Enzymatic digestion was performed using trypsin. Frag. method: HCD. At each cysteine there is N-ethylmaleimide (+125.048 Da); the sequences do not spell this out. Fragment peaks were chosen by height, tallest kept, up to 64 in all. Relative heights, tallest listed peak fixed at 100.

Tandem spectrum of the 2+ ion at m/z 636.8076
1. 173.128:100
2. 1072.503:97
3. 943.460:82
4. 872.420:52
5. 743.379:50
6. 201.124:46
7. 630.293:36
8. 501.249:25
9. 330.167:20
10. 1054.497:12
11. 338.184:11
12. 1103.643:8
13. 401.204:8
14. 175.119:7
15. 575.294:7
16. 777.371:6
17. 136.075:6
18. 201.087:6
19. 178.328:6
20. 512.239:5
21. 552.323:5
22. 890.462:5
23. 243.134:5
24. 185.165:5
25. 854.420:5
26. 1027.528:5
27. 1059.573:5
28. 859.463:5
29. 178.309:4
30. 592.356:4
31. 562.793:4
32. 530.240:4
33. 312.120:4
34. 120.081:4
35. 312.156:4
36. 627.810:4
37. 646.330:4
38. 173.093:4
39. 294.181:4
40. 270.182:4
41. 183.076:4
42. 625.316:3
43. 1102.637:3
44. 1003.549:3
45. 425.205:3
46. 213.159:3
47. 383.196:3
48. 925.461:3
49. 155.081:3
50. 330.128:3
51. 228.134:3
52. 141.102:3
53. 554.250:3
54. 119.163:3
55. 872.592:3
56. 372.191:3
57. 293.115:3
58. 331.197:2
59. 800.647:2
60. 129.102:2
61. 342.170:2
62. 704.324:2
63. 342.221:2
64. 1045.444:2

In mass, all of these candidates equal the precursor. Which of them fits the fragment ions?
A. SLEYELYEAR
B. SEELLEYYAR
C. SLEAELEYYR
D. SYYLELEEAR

C = SLEAELEYYR. b and y ions with a match: 5 for A, 1 for B, 13 for C and 2 for D.

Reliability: confident
Annotation: 175.119 = y1 +R, 338.184 = y2 +Y, 501.249 = y3 +Y, 630.293 = y4 +E, 743.379 = y5 +L, 372.191 = y5^2, 872.420 = y6 +E, 943.460 = y7 +A, 1072.503 = y8 +E, 201.124 = b2 +SL, 330.167 = b3 +E, 401.204 = b4 +A, 530.240 = b5 +E, 854.420 = y6-H2O, 1054.497 = y8-H2O, 312.156 = b3-H2O, 383.196 = b4-H2O, 512.239 = b5-H2O, 625.316 = b6-H2O, 173.128 = a2, 627.810 = precursor-H2O^2, 173.093 = internal-EA-CO, 183.076 = internal-EA-H2O, 201.087 = internal-EA, 243.134 = internal-LE, 293.115 = internal-EY, 136.075 = immonium Y